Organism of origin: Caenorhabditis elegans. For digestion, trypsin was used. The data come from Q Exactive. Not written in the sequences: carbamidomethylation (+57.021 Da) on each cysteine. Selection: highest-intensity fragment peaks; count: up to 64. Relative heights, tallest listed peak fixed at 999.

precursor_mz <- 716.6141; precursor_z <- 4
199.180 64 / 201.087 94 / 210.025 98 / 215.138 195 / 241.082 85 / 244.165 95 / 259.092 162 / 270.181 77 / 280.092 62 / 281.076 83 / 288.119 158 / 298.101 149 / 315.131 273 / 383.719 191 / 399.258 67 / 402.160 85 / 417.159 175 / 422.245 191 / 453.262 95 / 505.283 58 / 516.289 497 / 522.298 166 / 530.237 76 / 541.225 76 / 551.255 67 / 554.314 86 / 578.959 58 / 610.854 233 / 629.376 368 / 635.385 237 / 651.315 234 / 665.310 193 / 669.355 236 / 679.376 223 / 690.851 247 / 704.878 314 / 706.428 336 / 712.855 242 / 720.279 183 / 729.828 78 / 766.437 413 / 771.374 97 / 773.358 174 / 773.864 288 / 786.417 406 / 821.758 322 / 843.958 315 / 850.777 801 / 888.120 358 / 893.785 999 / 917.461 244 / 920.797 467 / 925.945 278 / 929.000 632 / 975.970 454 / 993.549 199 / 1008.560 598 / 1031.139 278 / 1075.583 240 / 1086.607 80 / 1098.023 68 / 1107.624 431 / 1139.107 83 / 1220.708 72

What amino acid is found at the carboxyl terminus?
Arginine, written R.

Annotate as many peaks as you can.
y_4 at 516.289, y_5 at 629.376, y_6 at 766.437, y_6²⁺ at 383.719, y_8 at 1008.560, y_9 at 1107.624, y_9²⁺ at 554.314, y_10 at 1220.708, y_10²⁺ at 610.854, y_11²⁺ at 679.376, y_11³⁺ at 453.262, y_14²⁺ at 843.958, y_16²⁺ at 929.000, y_19²⁺ at 1139.107, b_3 at 315.131, b_4 at 402.160, b_3-NH3 at 298.101, b_18-H2O²⁺ at 975.970, int(AES) at 288.119

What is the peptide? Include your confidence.
NAESNAEYKGLDVDHLVIEHINVQR
Match probability: 99%

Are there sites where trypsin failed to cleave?
Count: 1. Location: after K9.

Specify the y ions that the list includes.
y4, y5, y6, y8, y9, y10, y11, y14, y16 and y19.